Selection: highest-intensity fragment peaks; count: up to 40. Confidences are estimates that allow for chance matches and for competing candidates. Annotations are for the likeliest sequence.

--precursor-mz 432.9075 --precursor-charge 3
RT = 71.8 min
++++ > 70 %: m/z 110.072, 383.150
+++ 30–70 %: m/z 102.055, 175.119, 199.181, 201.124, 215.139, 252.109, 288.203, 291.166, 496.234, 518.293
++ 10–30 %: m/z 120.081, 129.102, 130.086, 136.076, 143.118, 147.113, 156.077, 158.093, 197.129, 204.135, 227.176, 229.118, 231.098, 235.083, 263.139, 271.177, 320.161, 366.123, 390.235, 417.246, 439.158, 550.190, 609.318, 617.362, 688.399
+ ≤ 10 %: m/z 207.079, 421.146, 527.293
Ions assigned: 175.119 [y(1)] | 288.203 [y(2)] | 417.246 [y(3)] | 518.293 [y(4)] | 617.362 [y(5)] | 688.399 [y(6)] | 252.109 [b(2)] | 383.150 [b(3)] | 496.234 [b(4)] | 609.318 [b(5)] | 158.093 [y(1)-NH3] | 271.177 [y(2)-NH3] | 235.083 [b(2)-NH3] | 366.123 [b(3)-NH3] | 199.181 [internal-LI-CO] | 201.124 [internal-VT] | 227.176 [internal-LI] | 231.098 [internal-TE] | 102.055 [immonium E] | 110.072 [immonium H]
Hits:
#1 NHMLIAVTELR (confidence 0.99)
Mods: none; Calculated mass: 1295.7020 Da; Precursor error: -1.0 ppm; Bond coverage: 9 of 10; Protein: Probable glycine dehydrogenase (decarboxylating) subunit 1 (gcvPA, P64217); Location: 421-431

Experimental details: Source species: Staphylococcus aureus. Conditions of this sample: strain: SA191REV (sequence type 239); material: cells; medium: LB. The digestion used trypsin. Measurements were performed with Q Exactive HF as the instrument.